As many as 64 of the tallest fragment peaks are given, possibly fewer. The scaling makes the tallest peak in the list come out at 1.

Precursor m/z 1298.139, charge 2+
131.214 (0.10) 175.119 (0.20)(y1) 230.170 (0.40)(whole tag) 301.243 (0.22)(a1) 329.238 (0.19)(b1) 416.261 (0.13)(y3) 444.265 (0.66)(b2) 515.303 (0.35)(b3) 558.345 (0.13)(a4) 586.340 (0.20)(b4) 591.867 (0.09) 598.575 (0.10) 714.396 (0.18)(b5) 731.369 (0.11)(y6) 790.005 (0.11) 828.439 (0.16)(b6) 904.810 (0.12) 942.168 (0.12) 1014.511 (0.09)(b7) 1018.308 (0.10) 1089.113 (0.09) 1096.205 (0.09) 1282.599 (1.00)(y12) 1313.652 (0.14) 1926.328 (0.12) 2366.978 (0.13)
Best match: (tmt)-VDAAQNWLADPNGGPEGEEQIR, 99%
Mods: a TMT 6/10/11-plex tag on the N-terminus
Molecular formula: C108[13C]4H172N31[15N]O39
Calculated mass: 2594.2564 Da
Explained intensity: 76%
Backbone bonds with an ion: 11 of 21
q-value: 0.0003
Protein's organism: Oryctolagus cuniculus
Neutral mass: 2594.263 Da
Residues whose order the peaks leave open: L8-D10, P11-E16, G17-E19, Q20-I21

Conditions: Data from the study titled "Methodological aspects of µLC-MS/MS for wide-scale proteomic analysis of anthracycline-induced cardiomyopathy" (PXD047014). The sample comes from Oryctolagus cuniculus. Experimental condition: strain: New Zealand White; material: left ventricular myocardium; tmt channels: daunorubicin-treated and saline control, 3 animals each. Cleaved with trypsin. Run on Q Exactive, fragmented with HCD.